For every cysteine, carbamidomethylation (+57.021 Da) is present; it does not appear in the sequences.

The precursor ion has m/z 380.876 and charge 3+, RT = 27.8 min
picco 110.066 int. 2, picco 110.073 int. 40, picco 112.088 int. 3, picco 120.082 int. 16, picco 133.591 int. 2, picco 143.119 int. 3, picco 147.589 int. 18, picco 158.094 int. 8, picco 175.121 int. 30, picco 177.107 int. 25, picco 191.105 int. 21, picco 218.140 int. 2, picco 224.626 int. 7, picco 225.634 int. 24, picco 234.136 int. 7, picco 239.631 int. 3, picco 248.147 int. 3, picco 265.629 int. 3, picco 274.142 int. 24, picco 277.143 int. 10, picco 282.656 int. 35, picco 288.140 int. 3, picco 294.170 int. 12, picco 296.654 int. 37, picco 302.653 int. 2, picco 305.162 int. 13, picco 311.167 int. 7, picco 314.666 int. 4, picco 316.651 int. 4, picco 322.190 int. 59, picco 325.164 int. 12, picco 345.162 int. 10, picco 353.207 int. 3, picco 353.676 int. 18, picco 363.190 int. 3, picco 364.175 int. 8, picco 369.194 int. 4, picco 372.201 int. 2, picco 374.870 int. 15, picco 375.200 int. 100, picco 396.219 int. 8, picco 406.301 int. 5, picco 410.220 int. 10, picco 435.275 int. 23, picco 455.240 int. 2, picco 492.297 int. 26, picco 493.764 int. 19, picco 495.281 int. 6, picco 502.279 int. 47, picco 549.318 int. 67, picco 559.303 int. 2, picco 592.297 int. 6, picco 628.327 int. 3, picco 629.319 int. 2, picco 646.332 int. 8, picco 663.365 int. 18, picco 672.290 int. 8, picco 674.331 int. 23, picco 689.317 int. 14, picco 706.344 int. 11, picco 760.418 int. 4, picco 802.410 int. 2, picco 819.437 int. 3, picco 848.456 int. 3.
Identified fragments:
| m/z | ion |
|---|---|
| 175.121 | y1 |
| 322.190 | y2 |
| 435.275 | y3 |
| 218.140 | y3(2+) |
| 492.297 | y4 |
| 549.318 | y5 |
| 663.365 | y6 |
| 760.418 | y7 |
| 502.279 | y9(2+) |
| 294.170 | b2 |
| 147.589 | b2(2+) |
| 191.105 | b3(2+) |
| 239.631 | b4(2+) |
| 592.297 | b5 |
| 296.654 | b5(2+) |
| 325.164 | b6(2+) |
| 706.344 | b7 |
| 353.676 | b7(2+) |
| 819.437 | b8 |
| 410.220 | b8(2+) |
| 158.094 | y1-17 |
| 305.162 | y2-17 |
| 646.332 | y6-17 |
| 372.201 | y7-17(2+) |
| 493.764 | y9-17(2+) |
| 277.143 | b2-17 |
| 363.190 | b3-18 |
| 364.175 | b3-17 |
| 288.140 | b5-17(2+) |
| 316.651 | b6-17(2+) |
| 689.317 | b7-17 |
| 345.162 | b7-17(2+) |
| 802.410 | b8-17 |
| 353.207 | a3 |
| 374.870 | p-18(3+) |
| 375.200 | p-17(3+) |
| 455.240 | internal-RSPN |
| 110.073 | immonium H |
| 112.088 | immonium R-17 |
| 120.082 | immonium F |
Peptide candidates:
- HRSPNGGLFR 0.99
Chemical formula: C49H77N19O13; Theoretical neutral mass: 1139.5948 Da; Cleavages seen: 9 of 9; Protein: Glutamate receptor ionotropic, delta-1 (GRID1, Q9ULK0); Position in protein: 968-977; Observed mass: 1139.606 Da; Order taken from the database: none

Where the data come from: organism=Homo sapiens. Proteins were proteolysed with trypsin. Precursor fragmentation: HCD.